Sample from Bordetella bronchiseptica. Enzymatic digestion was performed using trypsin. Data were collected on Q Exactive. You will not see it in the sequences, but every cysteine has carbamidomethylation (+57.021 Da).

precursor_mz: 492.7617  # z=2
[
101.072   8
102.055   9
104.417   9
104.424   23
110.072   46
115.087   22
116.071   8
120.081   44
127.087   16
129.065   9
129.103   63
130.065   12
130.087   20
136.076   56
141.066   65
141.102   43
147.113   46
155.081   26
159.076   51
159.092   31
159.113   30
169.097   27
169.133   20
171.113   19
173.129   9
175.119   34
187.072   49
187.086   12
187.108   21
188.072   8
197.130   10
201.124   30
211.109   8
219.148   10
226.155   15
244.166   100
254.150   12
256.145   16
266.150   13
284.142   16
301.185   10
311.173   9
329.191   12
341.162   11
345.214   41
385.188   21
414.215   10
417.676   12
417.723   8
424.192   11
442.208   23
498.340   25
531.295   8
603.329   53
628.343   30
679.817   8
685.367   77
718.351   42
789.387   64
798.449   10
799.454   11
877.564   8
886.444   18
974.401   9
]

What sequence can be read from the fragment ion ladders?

Charge 2+ and m/z 492.7617 put the neutral mass of the precursor at 983.509 Da.

Series: y; read from: C-terminus; start: water plus a proton (19.018):
y1 147.113: +128.095 = K
y2 244.166: +97.053 = P
y3 345.214: +101.048 = T
y4 531.295: +186.081 = W
y5 628.343: +97.048 = P
y6 685.367: +57.024 = G
y7 798.449: +113.082 = L/I
From the last y ion up to MH+: 186.07 = possibly W, or A + D, or E + G

From these steps alone: (186.07 Da)LGPWTPK. I and L are not distinguished.

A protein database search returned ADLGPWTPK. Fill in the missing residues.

Gap 186.07 -> AD (186.064)
Peptide mass: 983.508 Da (calculated).

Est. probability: 0.99
Labelled peaks:
- 244.166: y2
- 685.367: y6
- 129.103: y1-H2O
- 159.076: a2
- 187.072: b2
- 147.113: y1
- 345.214: y3
- 159.092: imm(W)
- 628.343: y5
- 442.208: int. GPWT
- 385.188: int. PWT
- 130.087: y1-NH3
- 226.155: y2-H2O
- 266.150: y4++
- 341.162: int. GPW
- 798.449: y7
- 531.295: y4
Apparently also in the isolation window: VPADWLER [z=2] - y1 175.119, b2 197.130, y4 603.329, y5 718.351, y6 789.387, y7 886.444